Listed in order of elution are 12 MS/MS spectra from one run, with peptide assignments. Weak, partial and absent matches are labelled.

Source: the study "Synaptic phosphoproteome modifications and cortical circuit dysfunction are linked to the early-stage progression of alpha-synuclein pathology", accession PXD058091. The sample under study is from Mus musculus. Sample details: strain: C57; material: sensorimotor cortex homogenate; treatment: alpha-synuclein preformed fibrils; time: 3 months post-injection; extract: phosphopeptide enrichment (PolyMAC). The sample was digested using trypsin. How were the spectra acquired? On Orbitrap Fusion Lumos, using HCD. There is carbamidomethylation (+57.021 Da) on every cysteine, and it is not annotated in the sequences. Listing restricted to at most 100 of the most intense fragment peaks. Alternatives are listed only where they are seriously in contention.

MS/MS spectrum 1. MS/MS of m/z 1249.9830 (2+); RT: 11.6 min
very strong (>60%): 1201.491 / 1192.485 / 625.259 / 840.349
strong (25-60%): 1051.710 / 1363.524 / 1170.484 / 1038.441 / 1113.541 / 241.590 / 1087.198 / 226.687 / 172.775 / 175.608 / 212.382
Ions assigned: 625.26 = b6+; 840.35 = y8+; 1363.52 = b13-H3PO4+; 1038.44 = y10+
ID: SPTSDHVN(deam)GHCT(ph)SPTSQSCSSGK
Reliability: 40%
Runners-up: SPTSDHVNGHCTS(ph)PTSQSCSSGK picked at isotope +1 (prob. 15%); S(ph)PTSDHVNGHCTSPTSQSCSSGK picked at isotope +1 (prob. 5%)

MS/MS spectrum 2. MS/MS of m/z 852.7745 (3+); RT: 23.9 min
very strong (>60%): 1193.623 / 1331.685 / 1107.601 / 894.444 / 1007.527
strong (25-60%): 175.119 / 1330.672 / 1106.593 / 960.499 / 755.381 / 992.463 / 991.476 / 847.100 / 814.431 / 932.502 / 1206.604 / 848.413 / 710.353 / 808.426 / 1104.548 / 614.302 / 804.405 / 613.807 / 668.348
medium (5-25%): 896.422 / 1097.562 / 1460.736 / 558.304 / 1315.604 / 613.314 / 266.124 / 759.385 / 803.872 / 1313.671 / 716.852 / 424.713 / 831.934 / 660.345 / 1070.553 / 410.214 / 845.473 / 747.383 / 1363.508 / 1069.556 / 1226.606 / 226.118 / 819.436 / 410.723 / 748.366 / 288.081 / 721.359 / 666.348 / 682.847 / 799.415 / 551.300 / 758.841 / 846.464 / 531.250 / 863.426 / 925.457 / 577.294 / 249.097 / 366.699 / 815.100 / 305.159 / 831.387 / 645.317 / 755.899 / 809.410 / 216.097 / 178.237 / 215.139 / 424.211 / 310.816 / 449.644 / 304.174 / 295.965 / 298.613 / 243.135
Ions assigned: 1193.62 = y10+; 1331.69 = y11+ isotope; 1107.60 = y9+ isotope; 894.44 = y7+; 1007.53 = y8+; 175.12 = y1+; 1330.67 = y11+; 1106.59 = y9+; 960.50 = b8+; 932.50 = a8+; 710.35 = b6+; 1097.56 = b9+; 613.31 = b10++; 1313.67 = y11-NH3+; 716.85 = b12-NH3++; 424.71 = b7++ isotope; 1069.56 = y18-H2O++; 721.36 = y12-NH3++; 551.30 = y4+; 305.16 = y2-NH3+; 216.10 = a2+; 424.21 = b7++; 304.17 = y2-H2O+
ID: DQRPVNHLHQHSVLSQQTQFR picked at isotope +1
Reliability: 95%

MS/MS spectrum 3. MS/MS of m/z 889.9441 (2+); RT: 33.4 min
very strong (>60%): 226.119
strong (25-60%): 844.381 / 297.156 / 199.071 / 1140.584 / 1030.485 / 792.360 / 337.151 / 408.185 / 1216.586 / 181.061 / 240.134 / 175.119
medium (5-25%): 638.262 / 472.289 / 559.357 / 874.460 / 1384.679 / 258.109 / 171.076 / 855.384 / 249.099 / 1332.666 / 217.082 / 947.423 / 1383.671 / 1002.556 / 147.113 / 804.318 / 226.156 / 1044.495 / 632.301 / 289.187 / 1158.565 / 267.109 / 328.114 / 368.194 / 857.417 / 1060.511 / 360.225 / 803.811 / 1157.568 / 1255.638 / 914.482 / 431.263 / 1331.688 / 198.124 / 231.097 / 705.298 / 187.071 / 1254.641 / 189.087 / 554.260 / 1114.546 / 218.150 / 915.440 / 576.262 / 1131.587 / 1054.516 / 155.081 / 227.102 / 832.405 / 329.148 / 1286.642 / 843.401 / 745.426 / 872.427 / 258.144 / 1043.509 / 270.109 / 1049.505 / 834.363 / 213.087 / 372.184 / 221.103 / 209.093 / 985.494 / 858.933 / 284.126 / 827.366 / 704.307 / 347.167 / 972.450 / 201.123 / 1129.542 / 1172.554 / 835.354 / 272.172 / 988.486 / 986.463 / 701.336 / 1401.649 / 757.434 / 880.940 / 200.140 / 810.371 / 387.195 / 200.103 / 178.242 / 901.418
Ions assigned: 1140.58 = y10+; 175.12 = y1+; 472.29 = y4+; 1384.68 = y12+ isotope; 249.10 = b2-H2O+; 1383.67 = y12+; 267.11 = b2+; 1255.64 = y11+ isotope; 914.48 = y8+; 1254.64 = y11+; 272.17 = y2+; 701.34 = b12-H2O++; 1401.65 = b12-H2O+; 880.94 = prec-NH3++
ID: EHKENPELVDDLSPR picked at isotope +1
Reliability: 90%

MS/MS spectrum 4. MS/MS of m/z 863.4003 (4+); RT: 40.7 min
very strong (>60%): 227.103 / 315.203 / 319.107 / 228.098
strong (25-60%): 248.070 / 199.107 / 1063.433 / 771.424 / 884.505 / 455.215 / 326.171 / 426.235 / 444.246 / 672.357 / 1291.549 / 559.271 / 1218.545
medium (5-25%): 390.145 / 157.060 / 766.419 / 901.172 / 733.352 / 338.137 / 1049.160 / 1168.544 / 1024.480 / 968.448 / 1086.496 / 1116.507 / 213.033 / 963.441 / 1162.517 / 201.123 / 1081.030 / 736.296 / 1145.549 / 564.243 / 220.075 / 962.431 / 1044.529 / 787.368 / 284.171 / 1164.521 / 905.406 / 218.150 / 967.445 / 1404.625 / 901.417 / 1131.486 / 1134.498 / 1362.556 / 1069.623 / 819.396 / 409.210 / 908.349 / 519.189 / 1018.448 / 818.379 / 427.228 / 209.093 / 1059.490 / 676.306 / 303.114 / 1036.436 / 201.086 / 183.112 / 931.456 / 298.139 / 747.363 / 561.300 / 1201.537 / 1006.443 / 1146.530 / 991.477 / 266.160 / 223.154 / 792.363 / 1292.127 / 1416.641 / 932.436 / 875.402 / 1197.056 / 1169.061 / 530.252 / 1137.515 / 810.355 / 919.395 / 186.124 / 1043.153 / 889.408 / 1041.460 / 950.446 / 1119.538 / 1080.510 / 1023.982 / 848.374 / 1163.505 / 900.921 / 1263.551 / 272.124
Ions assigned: 1063.43 = b11+; 1291.55 = b13+; 733.35 = y6+; 1024.48 = y19++ isotope; 968.45 = b29+++; 1116.51 = y11+; 1162.52 = b12+; 962.43 = y9+; 284.17 = y2+; 905.41 = y8+; 967.45 = y18++; 1404.63 = b14+; 1134.50 = a12+; 1059.49 = y10+; 266.16 = y2-H2O+; 530.25 = y10++; 1041.46 = y10-H2O+; 1080.51 = y20++; 1023.98 = y19++; 848.37 = y7+; 1263.55 = a13+
ID: SREESSGEGSGVEILANRPYTDGPGGN(deam)GQYTHK
Reliability: 85%

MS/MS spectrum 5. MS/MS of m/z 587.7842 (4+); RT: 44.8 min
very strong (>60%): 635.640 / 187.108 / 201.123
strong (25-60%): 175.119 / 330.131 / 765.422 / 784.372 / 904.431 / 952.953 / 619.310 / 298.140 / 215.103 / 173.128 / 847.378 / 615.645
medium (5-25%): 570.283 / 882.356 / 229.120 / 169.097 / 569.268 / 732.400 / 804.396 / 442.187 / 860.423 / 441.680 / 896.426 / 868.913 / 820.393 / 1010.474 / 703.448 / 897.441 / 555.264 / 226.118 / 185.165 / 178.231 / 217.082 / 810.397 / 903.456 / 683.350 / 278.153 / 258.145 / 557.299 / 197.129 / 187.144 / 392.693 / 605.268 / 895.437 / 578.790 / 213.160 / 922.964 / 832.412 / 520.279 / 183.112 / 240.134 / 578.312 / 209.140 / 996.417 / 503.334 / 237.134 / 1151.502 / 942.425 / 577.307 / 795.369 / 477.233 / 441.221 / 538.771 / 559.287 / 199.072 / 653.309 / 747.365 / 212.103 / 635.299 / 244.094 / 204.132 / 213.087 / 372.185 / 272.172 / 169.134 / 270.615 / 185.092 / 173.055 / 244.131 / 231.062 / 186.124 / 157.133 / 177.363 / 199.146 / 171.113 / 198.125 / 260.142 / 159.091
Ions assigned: 635.64 = y16+++; 187.11 = a2+; 175.12 = y1+; 330.13 = b3+; 904.43 = y15++; 952.95 = y16++; 298.14 = internal-PAE; 215.10 = b2+; 804.40 = y13++; 868.91 = y14++; 703.45 = y6+; 895.44 = y15-H2O++; 996.42 = b9-H2O+; 503.33 = y4+; 747.37 = y12++
ID: DVDLPAENCEKDEESLSLKR picked at isotope +1
Reliability: 99%

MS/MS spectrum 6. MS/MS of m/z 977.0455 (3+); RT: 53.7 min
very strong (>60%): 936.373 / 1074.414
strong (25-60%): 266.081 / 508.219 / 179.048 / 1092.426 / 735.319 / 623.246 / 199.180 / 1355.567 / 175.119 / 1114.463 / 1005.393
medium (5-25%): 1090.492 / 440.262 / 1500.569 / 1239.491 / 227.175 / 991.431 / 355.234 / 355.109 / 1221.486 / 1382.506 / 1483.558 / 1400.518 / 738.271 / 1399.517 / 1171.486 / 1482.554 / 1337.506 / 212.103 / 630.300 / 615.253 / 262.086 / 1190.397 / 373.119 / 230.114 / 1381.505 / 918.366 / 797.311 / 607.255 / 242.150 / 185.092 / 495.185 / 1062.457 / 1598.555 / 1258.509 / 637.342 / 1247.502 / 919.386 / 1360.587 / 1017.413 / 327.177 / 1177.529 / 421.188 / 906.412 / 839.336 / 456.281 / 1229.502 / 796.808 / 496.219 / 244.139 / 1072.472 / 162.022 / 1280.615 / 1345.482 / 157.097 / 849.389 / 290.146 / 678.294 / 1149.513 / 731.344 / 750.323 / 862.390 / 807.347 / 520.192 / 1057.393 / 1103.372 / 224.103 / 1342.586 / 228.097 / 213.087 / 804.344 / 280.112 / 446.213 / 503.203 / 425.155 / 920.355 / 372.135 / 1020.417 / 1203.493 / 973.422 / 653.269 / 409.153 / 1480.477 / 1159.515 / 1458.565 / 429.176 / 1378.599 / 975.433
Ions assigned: 266.08 = y2+; 179.05 = y1+; 735.32 = b6-H3PO4+; 1355.57 = y13+; 1114.46 = y10+; 1005.39 = b18++; 440.26 = b4-H3PO4+; 1171.49 = y11+; 607.26 = b5-H3PO4+; 495.19 = b8-H3PO4++; 1258.51 = y12+; 1017.41 = y9+; 327.18 = b3-H3PO4+; 678.29 = y13++; 425.16 = b3+; 920.36 = y8+; 653.27 = internal-PGHTME
ID: S(ph)RTLS(ph)QS(ph)SESGTLPSGPPGHTMEVSC
Reliability: 20%
Runners-up: S(ph)RTLS(ph)QSS(ph)ESGTLPSGPPGHTMEVSC (prob. 15%); SRT(ph)LS(ph)QSS(ph)ESGTLPSGPPGHTMEVSC (prob. 10%); SRT(ph)LS(ph)QS(ph)SESGTLPSGPPGHTMEVSC (prob. 10%)

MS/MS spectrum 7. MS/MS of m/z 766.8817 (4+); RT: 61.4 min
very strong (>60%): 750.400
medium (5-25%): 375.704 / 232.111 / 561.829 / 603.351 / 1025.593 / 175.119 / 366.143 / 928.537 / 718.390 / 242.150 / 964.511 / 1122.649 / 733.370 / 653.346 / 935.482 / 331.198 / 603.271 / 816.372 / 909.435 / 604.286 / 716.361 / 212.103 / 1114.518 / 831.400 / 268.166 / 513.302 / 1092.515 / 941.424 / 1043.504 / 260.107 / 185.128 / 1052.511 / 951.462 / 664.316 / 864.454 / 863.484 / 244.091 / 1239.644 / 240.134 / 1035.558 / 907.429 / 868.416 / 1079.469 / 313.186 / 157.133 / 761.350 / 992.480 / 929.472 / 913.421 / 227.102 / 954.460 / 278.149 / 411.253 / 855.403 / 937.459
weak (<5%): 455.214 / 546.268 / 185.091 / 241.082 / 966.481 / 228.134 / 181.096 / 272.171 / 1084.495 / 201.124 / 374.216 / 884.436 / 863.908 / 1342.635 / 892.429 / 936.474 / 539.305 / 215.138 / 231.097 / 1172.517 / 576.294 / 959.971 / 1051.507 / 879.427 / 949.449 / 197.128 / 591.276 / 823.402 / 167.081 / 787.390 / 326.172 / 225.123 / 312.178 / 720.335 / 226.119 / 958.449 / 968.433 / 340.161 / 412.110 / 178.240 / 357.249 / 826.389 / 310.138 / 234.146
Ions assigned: 750.40 = y6+; 375.70 = y6++; 175.12 = y1+; 366.14 = b3+; 733.37 = y6-NH3+; 653.35 = y5+; 268.17 = b3-H3PO4+; 941.42 = b16++; 185.13 = b2+; 863.48 = y7+; 1239.64 = y11+; 1035.56 = y9+; 157.13 = a2+; 539.31 = y4+; 312.18 = y2+; 340.16 = internal-PNQ
ID: LAT(ph)PEDKQDIDKQYVGFATLPNQVHR picked at isotope +1
Reliability: 55%
Runners-up: LATPEDKQDIDKQY(ph)VGFATLPNQVHR picked at isotope +1 (prob. 30%)

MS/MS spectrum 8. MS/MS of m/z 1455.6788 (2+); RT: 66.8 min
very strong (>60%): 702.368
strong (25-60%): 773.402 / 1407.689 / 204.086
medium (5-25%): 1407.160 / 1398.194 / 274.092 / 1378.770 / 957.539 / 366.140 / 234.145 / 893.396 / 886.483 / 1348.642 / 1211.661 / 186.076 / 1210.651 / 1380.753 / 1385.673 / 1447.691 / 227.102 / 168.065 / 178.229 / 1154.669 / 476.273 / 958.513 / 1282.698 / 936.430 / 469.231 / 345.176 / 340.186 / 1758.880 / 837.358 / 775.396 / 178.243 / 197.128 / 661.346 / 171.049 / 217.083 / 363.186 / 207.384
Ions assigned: 702.37 = y6+; 773.40 = y7+; 1378.77 = y14+; 957.54 = y9+; 234.15 = y2+; 886.48 = y8+; 1211.66 = y12+ isotope; 1210.65 = y12+; 476.27 = y4+; 469.23 = internal-PELE; 345.18 = y3-H2O+; 340.19 = internal-PEL; 217.08 = b2+; 363.19 = y3+
ID: SEEETS(ph)PLVTHQNPAGPVAIAPELESK
Reliability: 35%
Runners-up: SEEETSPLVT(ph)HQNPAGPVAIAPELESK (prob. 25%); S(ph)EEETSPLVTHQNPAGPVAIAPELESK (prob. 15%); SEEET(ph)SPLVTHQNPAGPVAIAPELESK (prob. 15%)

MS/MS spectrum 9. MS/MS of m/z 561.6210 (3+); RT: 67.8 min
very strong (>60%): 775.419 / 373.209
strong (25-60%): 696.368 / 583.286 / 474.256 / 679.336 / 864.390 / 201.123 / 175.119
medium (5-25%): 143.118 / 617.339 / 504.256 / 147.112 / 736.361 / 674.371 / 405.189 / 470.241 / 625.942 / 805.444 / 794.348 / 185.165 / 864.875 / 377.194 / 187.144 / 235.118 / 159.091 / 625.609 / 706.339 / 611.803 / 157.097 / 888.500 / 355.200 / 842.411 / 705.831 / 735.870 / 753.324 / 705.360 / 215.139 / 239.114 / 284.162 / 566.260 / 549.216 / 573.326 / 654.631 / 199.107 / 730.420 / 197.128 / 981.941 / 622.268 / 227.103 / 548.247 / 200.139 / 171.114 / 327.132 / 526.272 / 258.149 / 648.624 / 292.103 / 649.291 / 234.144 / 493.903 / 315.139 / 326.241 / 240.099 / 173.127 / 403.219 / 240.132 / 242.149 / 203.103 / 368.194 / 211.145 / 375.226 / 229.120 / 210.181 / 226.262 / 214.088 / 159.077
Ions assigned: 775.42 = y7+; 373.21 = y3+; 696.37 = b7-H3PO4+; 583.29 = b6-H3PO4+; 474.26 = y4+; 143.12 = a2+; 147.11 = y1+; 674.37 = y6+; 794.35 = b7+; 888.50 = y8+; 355.20 = y3-H2O+; 573.33 = y5+; 171.11 = b2+; 258.15 = y2-H2O+; 403.22 = internal-TTVT; 240.13 = b3-H3PO4+; 368.19 = b4-H3PO4+; 229.12 = y4-NH3++
ID: GIS(ph)QTNLITTVTPEK picked at isotope +1
Reliability: 85%
Runners-up: GISQT(ph)NLITTVTPEK picked at isotope +1 (prob. 15%)

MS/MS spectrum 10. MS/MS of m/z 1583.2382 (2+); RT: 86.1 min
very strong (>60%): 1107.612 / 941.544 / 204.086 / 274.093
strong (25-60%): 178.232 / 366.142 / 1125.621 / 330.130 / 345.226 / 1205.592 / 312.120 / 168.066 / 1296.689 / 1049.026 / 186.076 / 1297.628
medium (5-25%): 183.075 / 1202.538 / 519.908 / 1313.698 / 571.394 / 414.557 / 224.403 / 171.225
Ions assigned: 1107.61 = y11-H3PO4+; 941.54 = y9+; 345.23 = y3+; 1205.59 = y11+; 571.39 = y5+
ID: DTSSNDINGGVEPTPSTVSTPS(ph)PSADLLGLR picked at isotope +1
Reliability: 35%
Runners-up: DTSSNDINGGVEPT(ph)PSTVSTPSPSADLLGLR picked at isotope +1 (prob. 5%)

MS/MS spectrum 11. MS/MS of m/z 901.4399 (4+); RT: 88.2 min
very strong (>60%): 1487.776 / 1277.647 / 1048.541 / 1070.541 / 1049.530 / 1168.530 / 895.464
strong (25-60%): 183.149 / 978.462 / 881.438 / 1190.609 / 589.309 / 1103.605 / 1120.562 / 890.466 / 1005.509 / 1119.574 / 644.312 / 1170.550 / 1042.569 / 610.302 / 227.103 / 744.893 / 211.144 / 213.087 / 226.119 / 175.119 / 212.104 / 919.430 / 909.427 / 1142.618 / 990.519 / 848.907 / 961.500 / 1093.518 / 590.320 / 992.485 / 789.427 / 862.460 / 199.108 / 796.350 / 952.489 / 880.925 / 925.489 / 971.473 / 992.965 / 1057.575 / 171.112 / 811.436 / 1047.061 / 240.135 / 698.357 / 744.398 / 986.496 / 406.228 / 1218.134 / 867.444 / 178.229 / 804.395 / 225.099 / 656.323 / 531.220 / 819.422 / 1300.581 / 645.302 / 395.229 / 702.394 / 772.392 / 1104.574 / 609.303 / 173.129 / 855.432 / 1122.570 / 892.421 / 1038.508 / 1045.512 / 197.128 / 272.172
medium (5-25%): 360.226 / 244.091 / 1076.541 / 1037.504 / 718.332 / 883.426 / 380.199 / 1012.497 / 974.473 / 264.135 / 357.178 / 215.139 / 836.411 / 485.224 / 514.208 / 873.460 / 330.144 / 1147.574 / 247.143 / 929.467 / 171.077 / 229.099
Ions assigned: 1487.78 = y15+; 1277.65 = y13+; 1048.54 = y10+; 1070.54 = b10-H3PO4+; 1168.53 = b10+; 895.46 = y19++; 1190.61 = y12+; 589.31 = y5+; 890.47 = y8+; 1119.57 = y11+; 744.89 = y15++ isotope; 213.09 = b3-H2O++; 226.12 = internal-APG; 909.43 = b8+; 961.50 = y9+; 789.43 = y7+; 796.35 = b7+; 971.47 = b9-H3PO4+; 811.44 = b8-H3PO4+; 698.36 = b7-H3PO4+; 744.40 = y15++; 406.23 = b8-H3PO4++; 531.22 = internal-PMTSN; 395.23 = y3+; 702.39 = y6+; 772.39 = y7-NH3+; 514.21 = b4+; 873.46 = y8-NH3+
ID: KFS(ph)APGQLCVPMTSNLGGSTPISAASATSLGHFTK picked at isotope +2
Reliability: 95%

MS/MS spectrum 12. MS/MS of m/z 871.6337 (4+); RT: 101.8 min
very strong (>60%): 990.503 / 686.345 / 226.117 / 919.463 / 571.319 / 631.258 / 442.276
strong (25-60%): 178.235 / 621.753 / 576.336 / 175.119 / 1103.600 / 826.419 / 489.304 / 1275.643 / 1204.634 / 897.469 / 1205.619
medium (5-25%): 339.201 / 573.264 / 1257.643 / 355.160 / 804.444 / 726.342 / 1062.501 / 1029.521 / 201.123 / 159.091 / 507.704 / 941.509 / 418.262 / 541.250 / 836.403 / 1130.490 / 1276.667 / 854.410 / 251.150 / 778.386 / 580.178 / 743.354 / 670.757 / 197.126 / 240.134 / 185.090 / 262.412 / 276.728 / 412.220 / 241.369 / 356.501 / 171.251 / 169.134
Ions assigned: 990.50 = y10+; 919.46 = y9+; 631.26 = b5+; 576.34 = y6+; 1103.60 = y11+; 489.30 = y5+; 1204.63 = y12+; 339.20 = internal-PQL; 573.26 = b11-H3PO4++; 1257.64 = y13-H2O+; 804.44 = y8+; 201.12 = y2-NH3+; 418.26 = y4+; 251.15 = b2+; 670.76 = b12-H2O++
ID: HLS(ph)NVSSTGS(ph)IDMVDS(ph)PQLATLADEVSASLAK
Reliability: 20%
Runners-up: HLS(ph)NVSS(ph)TGSIDMVDS(ph)PQLATLADEVSASLAK (prob. 10%); HLS(ph)NVS(ph)STGSIDMVDS(ph)PQLATLADEVSASLAK (prob. 10%); HLS(ph)NVSST(ph)GSIDMVDS(ph)PQLATLADEVSASLAK (prob. 10%)